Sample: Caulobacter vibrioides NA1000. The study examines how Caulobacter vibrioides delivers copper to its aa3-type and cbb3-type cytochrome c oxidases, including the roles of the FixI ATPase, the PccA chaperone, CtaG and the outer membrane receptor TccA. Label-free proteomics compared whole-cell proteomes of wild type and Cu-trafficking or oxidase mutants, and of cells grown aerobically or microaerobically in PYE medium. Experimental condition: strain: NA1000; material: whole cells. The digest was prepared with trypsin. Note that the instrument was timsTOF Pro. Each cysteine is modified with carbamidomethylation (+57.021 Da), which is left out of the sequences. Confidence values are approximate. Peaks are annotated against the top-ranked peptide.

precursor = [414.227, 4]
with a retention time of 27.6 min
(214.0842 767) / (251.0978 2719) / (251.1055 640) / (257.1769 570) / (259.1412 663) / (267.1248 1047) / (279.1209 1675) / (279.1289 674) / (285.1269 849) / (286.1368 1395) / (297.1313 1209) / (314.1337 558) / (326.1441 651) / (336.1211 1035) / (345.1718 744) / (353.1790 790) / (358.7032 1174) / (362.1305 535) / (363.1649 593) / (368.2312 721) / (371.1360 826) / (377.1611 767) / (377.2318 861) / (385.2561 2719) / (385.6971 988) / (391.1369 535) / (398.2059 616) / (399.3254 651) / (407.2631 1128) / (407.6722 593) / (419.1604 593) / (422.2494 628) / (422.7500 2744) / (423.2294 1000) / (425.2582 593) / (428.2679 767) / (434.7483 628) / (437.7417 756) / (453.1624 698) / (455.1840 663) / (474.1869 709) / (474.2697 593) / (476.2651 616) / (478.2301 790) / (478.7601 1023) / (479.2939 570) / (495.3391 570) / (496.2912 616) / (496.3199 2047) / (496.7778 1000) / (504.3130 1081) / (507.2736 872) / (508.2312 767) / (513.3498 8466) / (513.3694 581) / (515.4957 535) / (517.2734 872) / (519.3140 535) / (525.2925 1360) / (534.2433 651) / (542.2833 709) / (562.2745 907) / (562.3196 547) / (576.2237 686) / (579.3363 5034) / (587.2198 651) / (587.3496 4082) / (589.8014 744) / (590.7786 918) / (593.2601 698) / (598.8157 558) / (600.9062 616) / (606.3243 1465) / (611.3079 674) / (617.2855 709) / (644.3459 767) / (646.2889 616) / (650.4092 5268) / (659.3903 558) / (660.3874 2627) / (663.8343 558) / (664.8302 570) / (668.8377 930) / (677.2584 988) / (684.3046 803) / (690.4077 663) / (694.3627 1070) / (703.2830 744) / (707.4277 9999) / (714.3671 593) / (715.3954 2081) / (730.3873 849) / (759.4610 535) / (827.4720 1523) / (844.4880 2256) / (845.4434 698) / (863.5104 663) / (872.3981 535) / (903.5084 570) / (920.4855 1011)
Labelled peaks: 513.3498 y4; 257.1769 y4(2+); 650.4092 y5; 707.4277 y6; 844.4880 y7; 422.7500 y7(2+); 496.2912 y8(2+); 663.8343 y11(2+); 714.3671 y12(2+); 606.3243 b5; 495.3391 y4-H2O; 496.3199 y4-NH3; 690.4077 y6-NH3; 827.4720 y7-NH3; 562.2745 b10-H2O(2+); 336.1211 DYG internal
Best candidate: ILTDYGFHGHPLRK
Posterior probability: 0.99
Formula: C77H116N22O19; Bonds covered: 8 of 13; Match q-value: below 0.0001; Taxon: Caulobacter vibrioides; Observed mass: 1652.879 Da; Order taken from the database: D4-Y5, P11-K14